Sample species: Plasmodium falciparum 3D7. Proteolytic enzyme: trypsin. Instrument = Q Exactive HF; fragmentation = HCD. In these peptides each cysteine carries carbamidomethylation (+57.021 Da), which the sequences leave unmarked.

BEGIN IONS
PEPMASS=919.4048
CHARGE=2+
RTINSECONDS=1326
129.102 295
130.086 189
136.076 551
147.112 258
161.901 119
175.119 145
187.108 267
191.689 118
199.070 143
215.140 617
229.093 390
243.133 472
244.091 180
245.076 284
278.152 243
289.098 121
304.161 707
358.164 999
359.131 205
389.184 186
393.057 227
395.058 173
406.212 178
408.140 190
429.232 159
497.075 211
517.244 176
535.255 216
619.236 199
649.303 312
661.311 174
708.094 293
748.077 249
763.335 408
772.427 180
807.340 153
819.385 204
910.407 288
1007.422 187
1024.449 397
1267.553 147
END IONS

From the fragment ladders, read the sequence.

At charge 2+, a precursor m/z of 919.4048 gives a neutral mass of 1836.795 Da.

In the y series, reading runs from the C-terminus and begins at water plus a proton (19.018):
y1 147.112: +128.094 = K
y2 278.152: +131.040 = M
y3 406.212: +128.060 = Q
y4 535.255: +129.043 = E
y5 649.303: +114.048 = N
y6 763.335: +114.032 = N
y7 910.407: +147.072 = F
y8 1024.449: +114.042 = N
y10 1267.553: +243.104 = a gap that may be D + K, or D + Q, or E + N, or G + W (this step gives no order)
From the last y ion up to MH+: 570.25 = an unassigned stretch

Start at 1.007 (a proton) and follow the b series from the N-terminus:
b2 243.133: +242.126 = a gap that may be E + L/I, or K + N (this step gives no order)
b3 358.164: +115.031 = D

Joining the ladders at b 358.164 and y 1267.553: 213.09 = a gap that may be N + V (this step gives no order)

Putting the steps together: [gap 242.126]D[gap 213.09][gap 243.104]NFNNEQMK. This is not a full sequence.

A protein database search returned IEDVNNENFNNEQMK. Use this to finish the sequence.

IE accounts for the 242.126 gap (calc. 242.127).
VN accounts for the 213.09 gap (calc. 213.111).
NE accounts for the 243.104 gap (calc. 243.086).
Total: 1836.795 Da calculated, 1836.795 Da from the precursor.

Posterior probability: 0.99
Assigned peaks: y1 147.112; y2 278.152; y3 406.212; y4 535.255; y5 649.303; y6 763.335; y7 910.407; y8 1024.449; y10 1267.553; b2 243.133; b3 358.164; y1-H2O 129.102; y1-NH3 130.086; y3-NH3 389.184; y4-H2O 517.244; y8-NH3 1007.422; a2 215.140; int. NN 229.093; int. NE 244.091; int. ED 245.076